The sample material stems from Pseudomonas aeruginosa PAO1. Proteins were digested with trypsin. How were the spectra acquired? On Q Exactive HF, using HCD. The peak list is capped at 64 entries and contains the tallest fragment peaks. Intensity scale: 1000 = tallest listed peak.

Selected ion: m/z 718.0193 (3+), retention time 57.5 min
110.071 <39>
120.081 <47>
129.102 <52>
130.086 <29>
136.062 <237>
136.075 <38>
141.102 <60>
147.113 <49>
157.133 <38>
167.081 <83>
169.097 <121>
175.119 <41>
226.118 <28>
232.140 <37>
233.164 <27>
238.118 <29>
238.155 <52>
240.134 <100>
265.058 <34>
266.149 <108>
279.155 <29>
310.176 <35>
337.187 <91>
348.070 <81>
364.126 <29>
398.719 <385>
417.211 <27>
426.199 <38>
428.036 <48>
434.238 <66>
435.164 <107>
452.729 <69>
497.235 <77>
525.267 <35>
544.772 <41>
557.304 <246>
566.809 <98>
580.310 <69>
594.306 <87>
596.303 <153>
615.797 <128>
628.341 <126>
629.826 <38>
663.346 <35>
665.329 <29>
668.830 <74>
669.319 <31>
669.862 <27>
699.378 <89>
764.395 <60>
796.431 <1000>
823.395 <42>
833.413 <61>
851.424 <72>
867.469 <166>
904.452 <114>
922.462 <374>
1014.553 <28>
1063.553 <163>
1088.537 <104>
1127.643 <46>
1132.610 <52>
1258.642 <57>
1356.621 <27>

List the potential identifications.
VPQAEAPASAPS(+79.97)VAPAAPVEGR
Confidence in the match: 0.99

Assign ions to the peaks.
AP-CO internal 141.102
AP internal 169.097
y1+ 175.119
PQ internal 226.118
y2+ 232.140
APA internal 240.134
PS(+79.97) internal 265.058
y5++ 279.155
PAAP internal 337.187
PS(+79.97)V internal 364.126
y8++ 398.719
PQAE internal 426.199
y9++ 434.238
APS(+79.97)V internal 435.164
PQAEA internal 497.235
b5+ 525.267
y5+ 557.304
y12-H3PO4++ 566.809
b6+ 596.303
y12++ 615.797
y6+ 628.341
y7+ 699.378
b8+ 764.395
y8+ 796.431
b9-H2O+ 833.413
b9+ 851.424
y9+ 867.469
b10-H2O+ 904.452
b10+ 922.462
b12-H3PO4+ 1088.537
y12-H3PO4+ 1132.610
b14-H3PO4+ 1258.642
b14+ 1356.621

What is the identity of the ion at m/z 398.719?
What appears at m/z 398.719 is y8++, namely the last 8 residues (PAAPVEGR), charge 2+.

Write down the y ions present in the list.
y1, y2, y5, y6, y7, y8, y9 and y12.